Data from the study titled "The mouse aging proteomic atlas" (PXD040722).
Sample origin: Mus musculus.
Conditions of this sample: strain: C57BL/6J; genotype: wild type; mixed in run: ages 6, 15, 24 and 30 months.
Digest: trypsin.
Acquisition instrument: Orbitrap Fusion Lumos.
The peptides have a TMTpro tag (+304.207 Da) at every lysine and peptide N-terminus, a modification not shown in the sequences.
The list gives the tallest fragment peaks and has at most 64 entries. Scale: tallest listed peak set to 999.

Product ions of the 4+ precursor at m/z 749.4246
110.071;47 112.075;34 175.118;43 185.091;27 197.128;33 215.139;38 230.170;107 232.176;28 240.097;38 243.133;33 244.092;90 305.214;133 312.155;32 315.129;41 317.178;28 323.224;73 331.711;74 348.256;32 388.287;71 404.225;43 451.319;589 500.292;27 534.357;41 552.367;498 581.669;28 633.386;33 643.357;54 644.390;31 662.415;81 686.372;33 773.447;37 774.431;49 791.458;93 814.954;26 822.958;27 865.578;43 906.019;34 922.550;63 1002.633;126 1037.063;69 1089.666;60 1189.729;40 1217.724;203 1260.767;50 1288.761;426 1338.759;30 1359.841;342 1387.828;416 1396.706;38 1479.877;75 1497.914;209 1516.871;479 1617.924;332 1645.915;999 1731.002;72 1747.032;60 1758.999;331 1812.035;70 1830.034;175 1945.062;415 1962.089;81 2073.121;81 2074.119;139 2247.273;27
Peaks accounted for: 110.071 = imm. H | 215.139 = internal EL-CO | 243.133 = internal EL | 244.092 = internal DQ | 305.214 = intact tag | 315.129 = internal ADQ | 331.711 = y3-H2O++ | 451.319 = y1+ | 534.357 = y2-H2O+ | 552.367 = y2+ | 662.415 = y3-H2O+ | 791.458 = y4-H2O+ | 814.954 = b9-NH3++ | 865.578 = b2+ | 922.550 = y5+ | 1002.633 = b3+ | 1037.063 = b13++ | 1089.666 = b4+ | 1189.729 = a5+ | 1217.724 = b5+ | 1260.767 = a6+ | 1288.761 = b6+ | 1359.841 = a7+ | 1387.828 = b7+ | 1516.871 = b8+ | 1617.924 = a9+ | 1645.915 = b9+ | 1731.002 = a10+ | 1758.999 = b10+ | 1812.035 = b11-H2O+ | 1830.034 = b11+ | 1945.062 = b12+ | 2073.121 = b13+ | 2074.119 = b13+ iso1
First choice: QKHSQAVEELADQLEQTK (confident)
PTMs: only the fixed ones
Elemental formula: C111[13C]21H219N29[15N]6O42
Calculated mass: 2993.6603 Da
Precursor mass error: +3.0 ppm
Taxon: Mus musculus
Observed mass: 2993.669 Da